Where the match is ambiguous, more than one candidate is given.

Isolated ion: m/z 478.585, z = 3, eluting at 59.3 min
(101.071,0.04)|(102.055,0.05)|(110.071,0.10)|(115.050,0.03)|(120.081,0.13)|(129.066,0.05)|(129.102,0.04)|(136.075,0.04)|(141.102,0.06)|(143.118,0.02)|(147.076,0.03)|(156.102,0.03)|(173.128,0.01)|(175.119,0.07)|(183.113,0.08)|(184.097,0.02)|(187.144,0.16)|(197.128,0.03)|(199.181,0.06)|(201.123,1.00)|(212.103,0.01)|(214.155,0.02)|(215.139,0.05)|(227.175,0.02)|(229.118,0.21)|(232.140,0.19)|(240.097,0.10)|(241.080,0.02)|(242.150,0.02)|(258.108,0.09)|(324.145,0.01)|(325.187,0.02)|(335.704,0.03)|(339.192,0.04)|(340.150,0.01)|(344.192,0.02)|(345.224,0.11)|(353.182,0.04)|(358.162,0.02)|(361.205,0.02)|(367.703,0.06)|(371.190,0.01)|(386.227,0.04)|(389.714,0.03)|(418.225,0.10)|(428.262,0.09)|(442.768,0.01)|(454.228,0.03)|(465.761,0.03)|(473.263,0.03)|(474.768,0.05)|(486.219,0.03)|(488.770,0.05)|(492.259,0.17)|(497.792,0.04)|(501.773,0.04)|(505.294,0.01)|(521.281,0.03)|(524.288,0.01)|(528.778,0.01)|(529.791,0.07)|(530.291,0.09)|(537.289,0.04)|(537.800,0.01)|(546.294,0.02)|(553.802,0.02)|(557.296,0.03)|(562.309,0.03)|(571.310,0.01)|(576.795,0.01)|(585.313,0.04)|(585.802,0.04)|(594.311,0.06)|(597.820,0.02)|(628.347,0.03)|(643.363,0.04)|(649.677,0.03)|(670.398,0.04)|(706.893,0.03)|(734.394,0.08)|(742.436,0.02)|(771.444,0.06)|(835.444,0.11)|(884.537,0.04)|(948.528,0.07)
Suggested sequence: DLEQLTK(+114.04)M(+15.99)LGR
Confidence: very high
Explained intensity: 69%; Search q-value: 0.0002; Precursor neutral mass: 1432.733 Da; Residues whose order the peaks leave open: D1-L2
Annotation:
175.119,y1
232.140,y2
345.224,y3
492.259,y4
734.394,y5
367.703,y5²⁺
835.444,y6
418.225,y6²⁺
948.528,y7
474.768,y7²⁺
229.118,b2
358.162,b3
486.219,b4
428.262,y4-CH4SO
670.398,y5-CH4SO
335.704,y5-CH4SO²⁺
771.444,y6-CH4SO
386.227,y6-CH4SO²⁺
442.768,y7-CH4SO²⁺
465.761,y7-H2O²⁺
529.791,y8-H2O²⁺
594.311,y9-H2O²⁺
340.150,b3-H2O
201.123,a2
187.144,internal-LT-CO
197.128,internal-LT-H2O
214.155,internal-QL-CO
215.139,internal-LT
240.097,internal-EQ-H2O
242.150,internal-QL
258.108,internal-EQ
344.192,internal-TK(+114.04)
353.182,internal-LEQ-H2O
371.190,internal-LEQ
101.071,Q immonium
102.055,E immonium
530.291,y8-H2O²⁺ 13C

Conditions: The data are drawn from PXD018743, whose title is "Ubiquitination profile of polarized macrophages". The sample was sourced from Mus musculus. Sample details: material: macrophages; treatment: interleukin-4; extract: K-ε-GG ubiquitin remnant peptide enrichment. The protease used was trypsin. Which instrument and fragmentation? Q Exactive and HCD.